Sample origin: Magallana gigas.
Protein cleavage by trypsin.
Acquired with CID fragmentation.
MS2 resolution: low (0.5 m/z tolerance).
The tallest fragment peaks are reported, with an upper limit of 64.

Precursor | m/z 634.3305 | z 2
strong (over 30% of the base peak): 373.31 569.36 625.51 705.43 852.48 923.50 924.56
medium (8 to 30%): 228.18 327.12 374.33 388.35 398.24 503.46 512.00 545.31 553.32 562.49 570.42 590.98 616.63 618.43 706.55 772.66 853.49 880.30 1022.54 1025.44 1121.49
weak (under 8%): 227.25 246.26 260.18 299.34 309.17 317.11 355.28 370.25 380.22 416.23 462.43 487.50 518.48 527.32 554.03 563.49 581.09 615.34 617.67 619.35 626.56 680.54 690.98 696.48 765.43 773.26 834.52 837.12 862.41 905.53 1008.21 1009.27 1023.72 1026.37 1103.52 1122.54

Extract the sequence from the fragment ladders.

The 2+ precursor at m/z 634.3305 corresponds to a neutral mass of 1266.646 Da.

From the C-terminus, the y series, with water plus one proton (19.018) as its origin:
y2 260.18: +241.16 = a gap that fits K/Q + L/I (order open)
y3 388.35: +128.17 = K/Q
y4 503.46: +115.11 = D
y5 618.43: +114.97 = D
y6 705.43: +87.00 = S
y7 852.48: +147.05 = F
y8 923.50: +71.02 = A
y9 1022.54: +99.04 = V
Delta (MH+ - last y): 245.11 = a gap that fits M + N (order open)

b ladder, starting at 1.007 for a proton, read from the N-terminus:
b ion 246.26: +245.25 = a gap that fits M + N (order open)
b ion 416.23: +169.97 = a gap that fits A + V, or G + L/I (order open)
b ion 765.43: +349.20 = a gap that fits W + Y (order open)
b ion 880.30: +114.87 = D
b ion 1121.49: +241.19 = a gap that fits K/Q + L/I (order open)
MH+ - H2O - last b ion: 128.15 = K/Q

Joining the ladders at b 1121.49 and y 260.18: 113.01 = L/I

The steps fix {245.25}VAFSDD(K/Q)L(K/Q), where a mass stands for residues that they leave open. Leu and Ile weigh the same, so both are written L.

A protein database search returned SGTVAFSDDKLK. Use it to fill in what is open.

SGT weighs 245.101, for the gap of 245.25.
The whole peptide comes to 1266.646 Da, against 1266.646 measured.

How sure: 99%
Annotation:
260.18,y_2
388.35,y_3
503.46,y_4
618.43,y_5
705.43,y_6
852.48,y_7
923.50,y_8
462.43,y_8^2+
1022.54,y_9
512.00,y_9^2+
562.49,y_10^2+
590.98,y_11^2+
246.26,b_3
416.23,b_5
765.43,b_8
880.30,b_9
1121.49,b_11
370.25,y_3-H2O
834.52,y_7-H2O
905.53,y_8-H2O
228.18,b_3-H2O
327.12,b_4-H2O
398.24,b_5-H2O
545.31,b_6-H2O
862.41,b_9-H2O
1103.52,b_11-H2O
317.11,a_4
625.51,p-H2O^2+
619.35,y_5 iso1
706.55,y_6 iso1
853.49,y_7 iso1
924.56,y_8 iso1
1023.72,y_9 iso1
1122.54,b_11 iso1